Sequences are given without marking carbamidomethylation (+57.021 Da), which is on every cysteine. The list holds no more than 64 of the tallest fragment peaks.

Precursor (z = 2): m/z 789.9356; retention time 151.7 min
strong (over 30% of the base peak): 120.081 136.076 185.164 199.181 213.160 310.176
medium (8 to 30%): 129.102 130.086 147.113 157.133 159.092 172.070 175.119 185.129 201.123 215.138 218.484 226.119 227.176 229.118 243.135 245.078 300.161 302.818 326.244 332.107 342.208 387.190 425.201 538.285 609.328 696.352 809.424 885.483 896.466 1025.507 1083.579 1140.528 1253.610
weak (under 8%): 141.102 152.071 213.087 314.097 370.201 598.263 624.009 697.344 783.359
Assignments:
* 147.11 = y1 +K
* 310.18 = y2 +Y
* 425.20 = y3 +D
* 538.29 = y4 +L
* 609.33 = y5 +A
* 696.35 = y6 +S
* 896.47 = y8 +SL
* 1025.51 = y9 +E
* 1140.53 = y10 +D
* 1253.61 = y11 +L
* 213.16 = b2 +VL
* 326.24 = b3 +L
* 129.10 = y1-H2O
* 130.09 = y1-NH3
* 185.16 = a2
* 157.13 = internal-AL-CO
* 185.13 = internal-AL
* 199.18 = internal-LL-CO
* 201.12 = internal-SL
* 227.18 = internal-LL
* 229.12 = internal-LD
* 245.08 = internal-DE
* 314.10 = internal-DES-H2O
* 332.11 = internal-DES
* 136.08 = Y immonium
Assignment: VLLLDESLSALDYK
Est. probability: 99%
Lower-ranked matches: none found
Intensity explained: 69% | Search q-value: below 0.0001 | Source protein: Spermidine/putrescine import ATP-binding protein PotA (potA, B4EYI2) | Precursor neutral mass: 1577.857 Da | Order taken from the database: V1-L2, S7-L8

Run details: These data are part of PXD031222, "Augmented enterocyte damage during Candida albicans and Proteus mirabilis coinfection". The study covers Candida albicans and Proteus mirabilis HI4320. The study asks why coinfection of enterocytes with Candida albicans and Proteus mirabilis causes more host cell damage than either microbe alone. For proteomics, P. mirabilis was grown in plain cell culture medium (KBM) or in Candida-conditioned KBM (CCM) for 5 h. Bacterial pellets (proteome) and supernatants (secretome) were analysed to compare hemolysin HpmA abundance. Pellets were bead-beaten in SDS lysis buffer; supernatants were concentrated on C4 SPE. Proteins were reduced, alkylated, acetone-precipitated and digested with trypsin/LysC. Nano-LC on a 50 cm C18 column, positive ESI, Q Exactive HF data-dependent Top15 HCD, label-free. Experimental condition: strain: HI4320; medium: KBM cell culture medium; treatment: none (unconditioned medium); time: 5 h. Protein cleavage by trypsin. Instrument = Q Exactive HF.